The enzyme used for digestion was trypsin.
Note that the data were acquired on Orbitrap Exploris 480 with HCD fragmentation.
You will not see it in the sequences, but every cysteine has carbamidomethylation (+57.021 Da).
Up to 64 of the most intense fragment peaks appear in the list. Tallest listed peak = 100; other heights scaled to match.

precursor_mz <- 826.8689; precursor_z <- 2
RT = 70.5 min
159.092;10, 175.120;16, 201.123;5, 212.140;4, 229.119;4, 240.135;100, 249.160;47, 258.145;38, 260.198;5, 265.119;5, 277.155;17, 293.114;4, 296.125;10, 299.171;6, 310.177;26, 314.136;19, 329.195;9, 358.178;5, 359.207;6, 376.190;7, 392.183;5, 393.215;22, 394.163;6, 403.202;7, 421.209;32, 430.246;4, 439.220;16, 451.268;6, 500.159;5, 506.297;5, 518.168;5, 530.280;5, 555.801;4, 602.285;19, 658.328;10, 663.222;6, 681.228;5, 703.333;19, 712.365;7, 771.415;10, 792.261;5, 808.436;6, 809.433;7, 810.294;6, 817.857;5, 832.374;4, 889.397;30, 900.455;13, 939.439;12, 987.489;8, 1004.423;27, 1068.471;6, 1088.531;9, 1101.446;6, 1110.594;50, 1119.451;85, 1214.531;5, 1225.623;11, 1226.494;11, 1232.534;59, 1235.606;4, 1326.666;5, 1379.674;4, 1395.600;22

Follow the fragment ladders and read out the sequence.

Precursor record: m/z 826.8689 | charge 2+ | neutral mass 1651.723 Da.

The y ladder begins at 19.018 (water plus a proton) and is read from the C-terminus:
y2 310.177: +291.159 = possibly K + Y
y3 439.220: +129.043 = E
y4 602.285: +163.065 = Y
y5 703.333: +101.048 = T
y6 832.374: +129.041 = E
y7 889.397: +57.023 = G
y8 1004.423: +115.026 = D
y9 1119.451: +115.028 = D
y10 1232.534: +113.083 = L/I
y11 1395.600: +163.066 = Y
The last y ion falls 257.13 short of MH+, which corresponds to possibly A + W, or E + K, or R + T

Reading from the N-terminal end, the b series starts at a proton (1.007):
b(n) 258.145: +257.138 = possibly E + K, or R + T
b(n) 421.209: +163.064 = Y
b(n) 1214.531: +793.322 = a gap of unknown composition
Spacing between the final b ion and MH+ minus water: 420.19 = a gap of unknown composition

Result: (257.138 Da)YLDDGETYE(291.159 Da), incomplete where a mass is shown. Any L could be I.

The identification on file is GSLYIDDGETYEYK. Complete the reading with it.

GSL accounts for the 257.138 gap (calc. 257.138).
YK accounts for the 291.159 gap (calc. 291.158).
Whole peptide: calculated 1651.725 Da, measured 1651.723.

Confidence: almost certain, 99%
Interpreted peaks: y2 = 310.18, y3 = 439.22, y4 = 602.29, y5 = 703.33, y6 = 832.37, y7 = 889.40, y8 = 1004.42, y9 = 1119.45, y10 = 1232.53, y11 = 1395.60, b3 = 258.15, b4 = 421.21, b11 = 1214.53, y9-H2O = 1101.45, b3-H2O = 240.14, b4-H2O = 403.20, a4 = 393.22, int SL = 201.12, int ID = 229.12, int LY-CO = 249.16, int TY = 265.12, int LY = 277.16, int YE = 293.11, int YID = 392.18, int ETY = 394.16